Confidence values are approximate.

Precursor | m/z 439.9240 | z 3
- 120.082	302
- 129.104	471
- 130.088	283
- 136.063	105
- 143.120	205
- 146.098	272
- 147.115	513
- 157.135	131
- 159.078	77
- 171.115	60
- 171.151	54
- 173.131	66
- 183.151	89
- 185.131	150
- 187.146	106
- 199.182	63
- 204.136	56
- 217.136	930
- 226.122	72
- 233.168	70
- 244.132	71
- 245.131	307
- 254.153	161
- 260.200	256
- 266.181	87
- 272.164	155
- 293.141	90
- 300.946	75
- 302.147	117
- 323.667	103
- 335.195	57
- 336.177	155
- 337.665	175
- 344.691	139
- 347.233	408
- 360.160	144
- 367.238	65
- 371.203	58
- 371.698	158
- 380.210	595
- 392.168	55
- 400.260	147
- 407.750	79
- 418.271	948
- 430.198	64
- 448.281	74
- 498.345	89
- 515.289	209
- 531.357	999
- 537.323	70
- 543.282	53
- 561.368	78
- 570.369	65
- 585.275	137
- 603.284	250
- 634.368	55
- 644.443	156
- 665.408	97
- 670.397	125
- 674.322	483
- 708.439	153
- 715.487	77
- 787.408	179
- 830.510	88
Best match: (+26)-AFDKDAIIASLK (prob. 0.85)
Monoisotopic mass: 1316.7340 Da; Mass error: +12.3 ppm; Explained intensity: 69%; Cleavages seen: 10 of 11; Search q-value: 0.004; Precursor neutral mass: 1316.750 Da; Residues the ladder does not order: A1-F2
Annotated peaks: 120.082 imm(F) | 129.104 y1-H2O+ | 130.088 y1-NH3+ | 147.115 y1+ | 157.135 internal AI-CO | 159.078 internal AS | 185.131 internal AI | 217.136 a2+ | 244.132 internal DK | 245.131 b2+ | 254.153 internal IAS-H2O | 260.200 y2+ | 266.181 y5++ | 272.164 internal IAS | 293.141 b5-H2O++ | 302.147 b5++ | 337.665 b6++ | 347.233 y3+ | 360.160 b3+ | 400.260 y4-H2O+ | 418.271 y4+ | 430.198 internal DKDA | 531.357 y5+ | 537.323 y10++ | 585.275 b5-H2O+ | 603.284 b5+ | 644.443 y6+ | 674.322 b6+ | 715.487 y7+ | 787.408 b7+ | 830.510 y8+

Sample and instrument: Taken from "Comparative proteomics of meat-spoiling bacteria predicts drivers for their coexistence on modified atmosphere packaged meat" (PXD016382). Cells lysed in 8 M urea by bead beating, reduced (DTT), alkylated (chloroacetamide), trypsin digested, desalted; nanoLC C18 50 min gradient on Q Exactive HF-X, DDA, HCD, positive mode, label-free quantification. Sample details: material: bacterial cells; medium: meat simulation medium; time: exponential growth phase. Proteins were subjected to digestion with trypsin. The instrument in this experiment was Q Exactive HF-X; ions were fragmented by HCD.